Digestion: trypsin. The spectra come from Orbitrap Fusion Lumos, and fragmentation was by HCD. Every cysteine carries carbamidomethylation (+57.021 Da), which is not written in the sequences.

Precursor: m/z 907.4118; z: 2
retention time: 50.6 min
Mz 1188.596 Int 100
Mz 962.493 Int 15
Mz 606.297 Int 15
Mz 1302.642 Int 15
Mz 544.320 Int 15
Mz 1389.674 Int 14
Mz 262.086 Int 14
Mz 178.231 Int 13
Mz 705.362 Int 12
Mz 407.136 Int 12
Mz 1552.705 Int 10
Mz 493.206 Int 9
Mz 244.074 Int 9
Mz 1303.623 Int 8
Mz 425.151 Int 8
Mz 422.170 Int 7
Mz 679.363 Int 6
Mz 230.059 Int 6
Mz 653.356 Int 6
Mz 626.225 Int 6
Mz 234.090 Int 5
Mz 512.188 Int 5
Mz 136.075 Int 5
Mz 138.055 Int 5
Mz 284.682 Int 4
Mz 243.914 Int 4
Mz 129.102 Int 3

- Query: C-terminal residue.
  Lysine (K)

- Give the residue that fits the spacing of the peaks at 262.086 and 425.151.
  Measured gap 163.065 versus residue mass 163.063: a match to tyrosine (Y).

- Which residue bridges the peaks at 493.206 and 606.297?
  That is a gap of 113.091, so it matches leucine or isoleucine (L/I) (residue mass 113.084).

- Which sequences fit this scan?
  CTYSNPEGTVVLACDK
Match confidence: almost certain, 99%

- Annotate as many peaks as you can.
  y1-H2O at 129.102; immonium Y at 136.075; a2 at 234.090; b2-H2O at 244.074; b2 at 262.086; b3-H2O at 407.136; y3 at 422.170; b3 at 425.151; y4 at 493.206; b4 at 512.188; y5 at 606.297; b5 at 626.225; y6 at 705.362; y9 at 962.493; y11 at 1188.596; y12 at 1302.642; y13 at 1389.674

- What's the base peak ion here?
  m/z 1188.596 corresponds to y11, i.e. the last 11 residues (PEGTVVLACDK), charge 1+.

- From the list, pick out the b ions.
  b2, b3, b4 and b5.

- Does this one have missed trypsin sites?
  None were missed.